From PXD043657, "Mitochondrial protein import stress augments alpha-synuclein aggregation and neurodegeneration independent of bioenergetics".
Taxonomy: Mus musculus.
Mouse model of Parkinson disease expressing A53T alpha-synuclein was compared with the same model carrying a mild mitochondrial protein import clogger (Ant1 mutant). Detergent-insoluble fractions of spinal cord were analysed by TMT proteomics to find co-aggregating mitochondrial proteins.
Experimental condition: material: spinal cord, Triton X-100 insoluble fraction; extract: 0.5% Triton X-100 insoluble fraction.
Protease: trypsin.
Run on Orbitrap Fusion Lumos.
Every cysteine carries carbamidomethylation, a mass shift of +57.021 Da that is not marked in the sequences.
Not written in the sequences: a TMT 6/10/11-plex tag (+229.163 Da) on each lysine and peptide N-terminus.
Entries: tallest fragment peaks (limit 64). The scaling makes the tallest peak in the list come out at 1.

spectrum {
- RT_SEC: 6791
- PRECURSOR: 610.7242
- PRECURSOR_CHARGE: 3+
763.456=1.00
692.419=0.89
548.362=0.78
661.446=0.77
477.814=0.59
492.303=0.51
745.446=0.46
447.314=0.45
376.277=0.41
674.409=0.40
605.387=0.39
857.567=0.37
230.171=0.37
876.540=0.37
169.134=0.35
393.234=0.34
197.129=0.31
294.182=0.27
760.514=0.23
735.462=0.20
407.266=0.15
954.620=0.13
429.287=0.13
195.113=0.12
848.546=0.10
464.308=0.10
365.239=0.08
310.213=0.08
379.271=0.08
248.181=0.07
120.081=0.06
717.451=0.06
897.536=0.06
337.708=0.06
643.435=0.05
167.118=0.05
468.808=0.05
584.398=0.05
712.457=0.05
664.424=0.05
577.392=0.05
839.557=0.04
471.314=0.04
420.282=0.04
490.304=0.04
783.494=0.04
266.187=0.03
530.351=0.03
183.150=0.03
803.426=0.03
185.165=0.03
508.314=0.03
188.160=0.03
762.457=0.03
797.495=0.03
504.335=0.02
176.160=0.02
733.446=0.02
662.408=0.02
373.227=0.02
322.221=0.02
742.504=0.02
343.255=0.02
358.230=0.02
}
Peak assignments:
* 167.118 = internal PP-28
* 169.134 = internal PV-28
* 195.113 = internal PP
* 197.129 = internal PV
* 230.171 = whole tag
* 294.182 = internal PPV
* 310.213 = internal PVL
* 322.221 = y4-18^2
* 365.239 = a1
* 376.277 = y1
* 393.234 = b1
* 407.266 = internal IPPV
* 420.282 = y6-18^2
* 429.287 = y6^2
* 447.314 = y2
* 464.308 = a2
* 468.808 = y7-18^2
* 477.814 = y7^2
* 492.303 = b2
* 508.314 = internal PPVLT
* 530.351 = y3-18
* 548.362 = y3
* 577.392 = a3
* 605.387 = b3
* 643.435 = y4-18
* 661.446 = y4
* 664.424 = a4
* 674.409 = b4-18
* 692.419 = b4
* 735.462 = a5
* 742.504 = y5-18
* 745.446 = b5-18
* 760.514 = y5
* 763.456 = b5
* 839.557 = y6-18
* 848.546 = a6
* 857.567 = y6
* 876.540 = b6
* 954.620 = y7
Candidate peptides:
1. YVISAIPPVLTAK [almost certain, 99%]
Mods: only the fixed ones; Precursor error: +4.1 ppm; Source protein: Amine oxidase [flavin-containing] A (Maoa, Q64133); Location: 268-280; Observed mass: 1829.151 Da; Order not shown by the fragments: none